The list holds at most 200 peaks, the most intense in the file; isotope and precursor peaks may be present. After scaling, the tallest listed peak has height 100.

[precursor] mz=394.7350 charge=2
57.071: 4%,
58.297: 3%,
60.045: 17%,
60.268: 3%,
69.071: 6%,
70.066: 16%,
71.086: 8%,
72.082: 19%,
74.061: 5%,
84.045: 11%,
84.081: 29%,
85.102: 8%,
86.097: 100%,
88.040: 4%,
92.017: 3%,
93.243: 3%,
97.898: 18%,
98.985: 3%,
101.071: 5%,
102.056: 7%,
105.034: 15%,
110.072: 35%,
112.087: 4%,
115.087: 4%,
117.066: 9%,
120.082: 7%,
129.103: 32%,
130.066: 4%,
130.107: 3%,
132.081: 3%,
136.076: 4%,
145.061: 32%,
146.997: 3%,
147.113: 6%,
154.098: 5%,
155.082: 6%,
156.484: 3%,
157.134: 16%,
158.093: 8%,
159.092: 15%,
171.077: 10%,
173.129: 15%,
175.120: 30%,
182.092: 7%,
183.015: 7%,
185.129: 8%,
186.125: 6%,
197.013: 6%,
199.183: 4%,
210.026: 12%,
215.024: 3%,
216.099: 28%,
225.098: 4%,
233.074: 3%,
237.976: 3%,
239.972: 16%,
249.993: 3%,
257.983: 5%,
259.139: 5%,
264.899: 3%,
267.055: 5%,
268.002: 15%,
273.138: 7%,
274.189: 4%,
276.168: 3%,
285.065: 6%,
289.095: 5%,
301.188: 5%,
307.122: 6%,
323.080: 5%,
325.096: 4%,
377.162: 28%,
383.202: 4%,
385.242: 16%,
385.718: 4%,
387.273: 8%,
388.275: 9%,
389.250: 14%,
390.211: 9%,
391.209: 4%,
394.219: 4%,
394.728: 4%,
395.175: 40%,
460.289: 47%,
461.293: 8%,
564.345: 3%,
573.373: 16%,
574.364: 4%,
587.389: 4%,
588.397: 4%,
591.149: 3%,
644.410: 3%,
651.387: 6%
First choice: SGAIALTR - 99%
Precursor mass error: +0.3 ppm | Bonds covered: 6 of 7 | From protein: Lectin-like protein At1g53070 (At1g53070, Q9LNN2) | Location: 56-63 | Organism: Arabidopsis thaliana | Measured neutral mass: 787.455 Da
Annotation: [(86.097, "immonium L/I"), (460.289, "y4"), (145.061, "b2"), (175.120, "y1"), (216.099, "b3"), (60.045, "a1"), (573.373, "y5"), (389.250, "y3"), (117.066, "a2"), (461.293, "y4 iso1"), (158.093, "y1-17"), (74.061, "immonium T"), (259.139, "y2-17"), (112.087, "immonium R-17"), (644.410, "y6"), (276.168, "y2")]

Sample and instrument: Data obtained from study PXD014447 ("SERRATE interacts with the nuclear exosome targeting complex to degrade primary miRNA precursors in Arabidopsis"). Taxon: Arabidopsis thaliana. Flowers ground in liquid nitrogen, lysed, anti-GFP or anti-FLAG magnetic microbead IP (μMACS), elution, trypsin digestion; nanoLC-MS/MS on EASY-nanoLC-1000 with Q Exactive Plus; Mascot/Proline, spectral counting. The digestion used trypsin.